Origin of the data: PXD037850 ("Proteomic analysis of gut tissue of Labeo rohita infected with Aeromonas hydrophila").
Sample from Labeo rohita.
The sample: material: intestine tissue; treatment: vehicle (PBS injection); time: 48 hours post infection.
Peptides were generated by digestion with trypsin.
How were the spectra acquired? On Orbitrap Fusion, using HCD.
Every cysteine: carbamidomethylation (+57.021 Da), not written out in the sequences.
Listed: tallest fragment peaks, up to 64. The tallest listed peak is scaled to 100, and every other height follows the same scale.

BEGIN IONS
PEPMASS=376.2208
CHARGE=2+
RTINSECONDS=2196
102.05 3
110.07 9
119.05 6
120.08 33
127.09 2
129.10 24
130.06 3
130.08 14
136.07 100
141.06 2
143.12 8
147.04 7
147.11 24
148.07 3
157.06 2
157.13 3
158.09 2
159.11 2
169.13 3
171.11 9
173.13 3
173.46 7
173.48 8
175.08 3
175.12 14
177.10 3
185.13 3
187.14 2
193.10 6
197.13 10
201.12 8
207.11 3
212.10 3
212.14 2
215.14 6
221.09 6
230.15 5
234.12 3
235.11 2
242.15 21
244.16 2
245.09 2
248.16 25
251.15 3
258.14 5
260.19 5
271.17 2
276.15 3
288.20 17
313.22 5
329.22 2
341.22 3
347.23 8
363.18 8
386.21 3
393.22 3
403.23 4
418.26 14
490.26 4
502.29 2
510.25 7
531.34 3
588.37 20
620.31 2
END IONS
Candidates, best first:
1. YGIAVTK	99%
Mods: none
Formula: C35H58N8O10
Calculated mass: 750.4276 Da
Bond coverage: 6 of 6
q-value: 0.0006
Measured neutral mass: 750.427 Da
Residues whose order the peaks leave open: none
Ions assigned: [(136.07, "immonium Y"), (248.16, "y2"), (129.10, "y1-H2O"), (147.11, "y1"), (242.15, "internal-GIA"), (588.37, "y6"), (130.08, "y1-NH3"), (418.26, "y4"), (171.11, "internal-GI"), (347.23, "y3"), (143.12, "internal-GI-CO"), (201.12, "y4-NH3^2+"), (221.09, "b2"), (193.10, "a2"), (230.15, "y2-H2O"), (185.13, "internal-IA"), (341.22, "internal-GIAV"), (531.34, "y5"), (157.13, "internal-IA-CO"), (329.22, "y3-H2O")]